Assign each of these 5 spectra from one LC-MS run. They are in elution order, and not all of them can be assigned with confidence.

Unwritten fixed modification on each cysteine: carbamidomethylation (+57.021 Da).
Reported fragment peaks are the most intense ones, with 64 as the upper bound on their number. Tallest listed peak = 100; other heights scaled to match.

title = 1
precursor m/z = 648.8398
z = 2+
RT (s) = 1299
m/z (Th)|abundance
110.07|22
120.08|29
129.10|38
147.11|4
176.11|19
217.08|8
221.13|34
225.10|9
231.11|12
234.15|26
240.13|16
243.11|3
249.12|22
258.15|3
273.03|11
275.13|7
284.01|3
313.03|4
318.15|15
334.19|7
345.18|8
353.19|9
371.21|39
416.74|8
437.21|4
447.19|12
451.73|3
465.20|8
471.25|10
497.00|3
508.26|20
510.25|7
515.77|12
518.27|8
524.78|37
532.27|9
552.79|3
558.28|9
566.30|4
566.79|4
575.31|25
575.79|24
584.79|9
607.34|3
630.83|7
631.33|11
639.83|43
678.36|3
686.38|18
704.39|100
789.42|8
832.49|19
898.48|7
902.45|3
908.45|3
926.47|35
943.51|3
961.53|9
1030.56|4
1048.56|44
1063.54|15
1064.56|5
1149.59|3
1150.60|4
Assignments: y1 +K (147.11); y2 +S (234.15); y3 +H (371.21); y4 +H (508.26); y5 +V (607.34); y6 +P (704.39); y7 +K (832.49); y7^2+ (416.74); y8 +E (961.53); y9 +S (1048.56); y9^2+ (524.78); y10^2+ +T (575.31); b2 +FT (249.12); b4 +SE (465.20); b7 +KPV (789.42); b8 +H (926.47); b9 +H (1063.54); b9^2+ (532.27); y1-18 (129.10); y3-18 (353.19); y6-18 (686.38); y8-18 (943.51); y9-18 (1030.56); y9-18^2+ (515.77); y10-18^2+ (566.30); b2-18 (231.11); b3-18 (318.15); b4-18 (447.19); b10-18^2+ (566.79); a2 (221.13); a4 (437.21); a8 (898.48); precursor-18^2+ (639.83); internal SE (217.08); internal HS (225.10); internal EK-18 (240.13); internal EK (258.15); internal HH (275.13); internal PVH (334.19); internal SEK (345.18); internal PVHH (471.25); internal PVHHS (558.28); imm(H) (110.07); imm(F) (120.08)
ID: FTSEKPVHHSK
How sure: confident, 99%
Error: +2.2 ppm
Taxon: Homo sapiens

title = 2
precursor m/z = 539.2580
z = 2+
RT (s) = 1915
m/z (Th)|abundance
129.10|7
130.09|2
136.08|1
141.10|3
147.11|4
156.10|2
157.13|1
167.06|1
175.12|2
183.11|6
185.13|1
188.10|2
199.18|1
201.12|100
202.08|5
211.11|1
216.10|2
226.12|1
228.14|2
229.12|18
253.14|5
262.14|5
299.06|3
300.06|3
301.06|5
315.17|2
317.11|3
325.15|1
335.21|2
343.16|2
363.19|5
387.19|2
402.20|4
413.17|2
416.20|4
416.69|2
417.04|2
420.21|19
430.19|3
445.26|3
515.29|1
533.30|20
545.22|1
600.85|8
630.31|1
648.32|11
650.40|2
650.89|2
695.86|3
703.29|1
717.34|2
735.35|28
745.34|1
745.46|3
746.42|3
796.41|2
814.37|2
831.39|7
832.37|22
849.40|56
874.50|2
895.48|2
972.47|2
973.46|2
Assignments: y1 +K (147.11); y2 +D (262.14); y3 +T (363.19); y4 +G (420.21); y5 +I (533.30); y6 +D (648.32); y7 +S (735.35); y8 +N (849.40); b2 +DL (229.12); b3 +N (343.16); b4 +S (430.19); b5 +D (545.22); y1-18 (129.10); y1-17 (130.09); y4-18 (402.20); y5-18 (515.29); y6-18 (630.31); y7-18 (717.34); y8-18 (831.39); y8-17 (832.37); y8-18^2+ (416.20); y8-17^2+ (416.69); b2-18 (211.11); b3-18 (325.15); b4-17 (413.17); a2 (201.12); a3 (315.17); internal NS (202.08); internal LN (228.14); internal NSD (317.11); internal DIGT (387.19)
ID: DLNSDIGTDK
How sure: confident, 99%
Error: +2.7 ppm
Taxon: Homo sapiens

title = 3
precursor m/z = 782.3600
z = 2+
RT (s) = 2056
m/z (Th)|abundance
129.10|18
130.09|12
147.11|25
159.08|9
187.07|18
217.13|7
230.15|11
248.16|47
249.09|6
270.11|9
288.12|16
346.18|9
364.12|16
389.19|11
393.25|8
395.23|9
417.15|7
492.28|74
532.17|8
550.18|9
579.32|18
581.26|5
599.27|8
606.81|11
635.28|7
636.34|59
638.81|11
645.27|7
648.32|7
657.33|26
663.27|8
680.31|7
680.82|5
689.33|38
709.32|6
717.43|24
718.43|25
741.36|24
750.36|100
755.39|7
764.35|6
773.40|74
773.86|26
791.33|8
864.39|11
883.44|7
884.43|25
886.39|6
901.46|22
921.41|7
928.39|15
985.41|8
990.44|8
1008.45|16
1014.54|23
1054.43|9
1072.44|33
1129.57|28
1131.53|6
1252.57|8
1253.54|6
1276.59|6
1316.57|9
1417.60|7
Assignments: y1 +K (147.11); y2 +T (248.16); y3 +F (395.23); y4 +P (492.28); y5 +S (579.32); y6 +G (636.34); y7 +H (773.40); y8 +Q (901.46); y9 +L (1014.54); y10 +D (1129.57); y11 +M[Oxidation] (1276.59); y11^2+ (638.81); y12^2+ +T (689.33); b2 +GE (187.07); b3 +T (288.12); b5 +M[Oxidation]D (550.18); b6 +L (663.27); b7 +Q (791.33); b8 +H (928.39); b9 +G (985.41); b10 +S (1072.44); b12 +PF (1316.57); b13 +T (1417.60); y1-18 (129.10); y1-17 (130.09); y2-18 (230.15); y7-18 (755.39); y8-18 (883.44); y8-17 (884.43); y11-64^2+ (606.81); y12-64^2+ (657.33); b3-18 (270.11); b4-18 (417.15); b5-18 (532.17); b6-64 (599.27); b8-64 (864.39); b9-64 (921.41); b10-64 (1008.45); b10-18 (1054.43); b12-64 (1252.57); a2 (159.08); precursor-64^2+ (750.36); internal TM[Oxidation] (249.09); internal PFT (346.18); internal TM[Oxidation]D (364.12)
ID: GETM[Oxidation]DLQHGSPFTK
How sure: confident, 99%
Error: +1.2 ppm
Taxon: Homo sapiens

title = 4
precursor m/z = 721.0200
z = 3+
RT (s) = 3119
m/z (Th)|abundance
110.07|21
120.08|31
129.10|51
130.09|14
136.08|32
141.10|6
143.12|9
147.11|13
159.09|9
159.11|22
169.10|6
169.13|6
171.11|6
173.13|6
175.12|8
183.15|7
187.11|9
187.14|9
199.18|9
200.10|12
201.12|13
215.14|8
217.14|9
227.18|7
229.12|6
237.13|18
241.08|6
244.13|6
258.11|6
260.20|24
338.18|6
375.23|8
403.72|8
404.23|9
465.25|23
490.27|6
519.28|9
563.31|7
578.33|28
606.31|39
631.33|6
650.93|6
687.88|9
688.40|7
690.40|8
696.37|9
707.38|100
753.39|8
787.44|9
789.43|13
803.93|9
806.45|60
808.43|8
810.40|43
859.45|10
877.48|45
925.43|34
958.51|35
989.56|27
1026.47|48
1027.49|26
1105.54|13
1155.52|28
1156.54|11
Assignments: y1 +K (147.11); y2 +L (260.20); y3 +D (375.23); y5 +GS (519.28); y6 +S (606.31); y7 +F (753.39); y8 +G (810.40); y9 +D (925.43); y10 +T (1026.47); y11 +E (1155.52); b2 +HV (237.13); b4 +DL (465.25); b5 +L (578.33); b6 +E (707.38); b7 +V (806.45); b7^2+ (403.72); b8 +A (877.48); y1-18 (129.10); y1-17 (130.09); b8-18 (859.45); internal VA-28 (143.12); internal VA (171.11); internal LL-28 (199.18); internal AQ (200.10); internal DL-28 (201.12); internal LL (227.18); internal DL (229.12); internal QE (258.11); imm(H) (110.07); imm(F) (120.08); b7^2+ isotope (404.23)
ID: HVDLLEVAQETDGFSGSDLK as its M+1 isotope
How sure: fairly confident, 85%
Taxon: Homo sapiens

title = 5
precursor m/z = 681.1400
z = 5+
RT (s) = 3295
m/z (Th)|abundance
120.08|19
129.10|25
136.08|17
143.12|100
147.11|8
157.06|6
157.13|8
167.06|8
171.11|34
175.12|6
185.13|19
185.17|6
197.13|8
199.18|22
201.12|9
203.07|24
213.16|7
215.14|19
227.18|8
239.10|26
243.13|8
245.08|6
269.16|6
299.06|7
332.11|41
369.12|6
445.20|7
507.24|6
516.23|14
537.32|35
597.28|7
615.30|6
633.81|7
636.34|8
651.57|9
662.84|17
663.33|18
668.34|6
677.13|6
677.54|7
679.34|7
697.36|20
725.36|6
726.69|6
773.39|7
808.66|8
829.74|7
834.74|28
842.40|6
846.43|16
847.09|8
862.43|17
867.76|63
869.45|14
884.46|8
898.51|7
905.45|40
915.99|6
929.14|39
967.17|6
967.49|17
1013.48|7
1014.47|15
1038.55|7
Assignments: y1 +K (147.11); y6 (636.34); y7 +H (773.39); y26^3+ (967.49); b2 +GL (171.11); b6 (615.30); y1-18 (129.10); a2 (143.12); precursor-18^5+ (677.54); internal SDE (332.11); internal LSDE (445.20); imm(F) (120.08)
ID: GLSDELALVDLDEDKLKGETMDLQHGSPFTK
How sure: tentative, 60%

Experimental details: The biological source of the sample is Homo sapiens. The protease used was trypsin. The fragments were produced by HCD.